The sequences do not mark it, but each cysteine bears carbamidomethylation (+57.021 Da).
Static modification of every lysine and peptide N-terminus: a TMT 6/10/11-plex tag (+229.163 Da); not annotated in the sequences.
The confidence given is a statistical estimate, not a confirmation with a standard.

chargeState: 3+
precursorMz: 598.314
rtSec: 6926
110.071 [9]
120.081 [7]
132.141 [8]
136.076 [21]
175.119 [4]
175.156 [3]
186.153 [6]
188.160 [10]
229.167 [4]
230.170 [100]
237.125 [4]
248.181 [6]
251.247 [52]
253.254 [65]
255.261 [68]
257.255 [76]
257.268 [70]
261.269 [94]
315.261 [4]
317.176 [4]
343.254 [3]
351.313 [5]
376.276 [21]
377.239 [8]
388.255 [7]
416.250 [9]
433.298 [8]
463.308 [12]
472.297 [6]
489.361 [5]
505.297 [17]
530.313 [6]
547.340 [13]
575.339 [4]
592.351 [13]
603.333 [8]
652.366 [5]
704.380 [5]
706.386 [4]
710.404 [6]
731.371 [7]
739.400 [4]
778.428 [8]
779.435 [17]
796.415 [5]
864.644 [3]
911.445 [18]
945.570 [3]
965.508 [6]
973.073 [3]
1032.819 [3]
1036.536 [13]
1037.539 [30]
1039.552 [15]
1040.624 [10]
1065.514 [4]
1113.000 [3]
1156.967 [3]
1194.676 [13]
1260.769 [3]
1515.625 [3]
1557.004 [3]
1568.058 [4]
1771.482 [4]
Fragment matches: y1 +K 376.276, y2 +G 433.298, y3 +N 547.340, y4 +Y 710.404, b1 +F 377.239, b2 +Q 505.297, b3 +F 652.366, b4 +S 739.400, b5 +G 796.415, b6 +D 911.445, y3-NH3 530.313, y8-H2O 1036.536, b8-H2O 1065.514, immonium F 120.081, immonium Y 136.076, whole tag 230.170
Best hit: FQFSGDATYNGK [99%]
PTMs: only the fixed ones; Chemical formula: C76[13C]8H123N17[15N]2O24; Explained intensity: 26%; Source protein: VWFD domain-containing protein (MGAL_10B092382A, A0A8B6HNF8); Position in protein: 1137-1148; Residues whose order the peaks leave open: A7-T8

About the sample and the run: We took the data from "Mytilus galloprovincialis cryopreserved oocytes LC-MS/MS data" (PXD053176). Source organism: Mytilus galloprovincialis. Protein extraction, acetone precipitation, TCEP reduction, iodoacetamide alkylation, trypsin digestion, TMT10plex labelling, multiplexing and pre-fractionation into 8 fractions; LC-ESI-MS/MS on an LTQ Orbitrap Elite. Sample conditions: material: oocytes; multiplexed conditions: seawater control, DMSO 1.5 M, ethylene glycol 1.5 M, each cryoprotectant with flash freezing or monitored slow freezing; fraction: 6. Digestion of the proteins employed trypsin. The peptides were measured on LTQ Orbitrap Elite.